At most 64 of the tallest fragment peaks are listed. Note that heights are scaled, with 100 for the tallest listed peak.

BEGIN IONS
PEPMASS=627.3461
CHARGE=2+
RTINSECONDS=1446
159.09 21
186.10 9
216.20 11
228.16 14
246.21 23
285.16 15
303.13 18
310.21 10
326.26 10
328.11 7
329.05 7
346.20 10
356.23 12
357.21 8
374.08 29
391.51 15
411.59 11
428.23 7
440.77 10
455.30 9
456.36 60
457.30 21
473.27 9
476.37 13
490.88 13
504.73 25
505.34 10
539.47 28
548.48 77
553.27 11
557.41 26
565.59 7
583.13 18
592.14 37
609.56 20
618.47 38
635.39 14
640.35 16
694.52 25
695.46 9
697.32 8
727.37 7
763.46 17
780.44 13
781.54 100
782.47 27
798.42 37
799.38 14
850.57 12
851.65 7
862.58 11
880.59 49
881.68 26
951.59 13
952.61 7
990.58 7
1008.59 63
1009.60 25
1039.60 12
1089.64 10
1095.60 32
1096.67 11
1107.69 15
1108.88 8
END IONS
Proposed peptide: ASSGAVSHTPIVK
Match confidence: 0.99
Modifications: none | Formula: C54H92N16O18 | Matched intensity: 82% | Backbone bonds with an ion: 10 of 12 | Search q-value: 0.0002 | Measured neutral mass: 1252.678 Da
Annotation: 159.09 is b2, 228.16 is b3-18 or y2-18, 246.21 is y2 or b3, 285.16 is b4-18, 303.13 is b4, 346.20 is a5, 356.23 is b5-18, 374.08 is b5, 391.51 is y7^2, 440.77 is y8^2, 455.30 is b6-18, 456.36 is y4, 457.30 is y4+i, 473.27 is b6, 476.37 is y9^2, 504.73 is y10^2 or b11^2, 539.47 is y5-18 or y11-18^2, 548.48 is y11^2, 557.41 is y5, 592.14 is y12^2, 618.47 is precursor-18^2, 694.52 is y6, 695.46 is y6+i, 697.32 is b8, 763.46 is y7-18, 780.44 is b9-18, 781.54 is y7, 782.47 is y7+i, 798.42 is b9, 799.38 is b9+i, 862.58 is y8-18, 880.59 is y8, 881.68 is y8+i, 951.59 is y9, 952.61 is y9+i, 1008.59 is y10, 1009.60 is y10+i, 1089.64 is b12-18, 1095.60 is y11, 1096.67 is y11+i, 1107.69 is b12, 1108.88 is b12+i

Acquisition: Pooled cell aggregates bead-beaten, 30 kDa filter washed, FASP with DTT/iodoacetamide and trypsin; nanoLC C18 30 min gradient, Orbitrap Fusion Lumos positive ESI data-dependent acquisition, label-free. The proteins underwent trypsin digestion. The measurements used Orbitrap Fusion Lumos as the mass spectrometer and HCD for fragmentation. Fragment masses are of low resolution, good to about 0.5 m/z.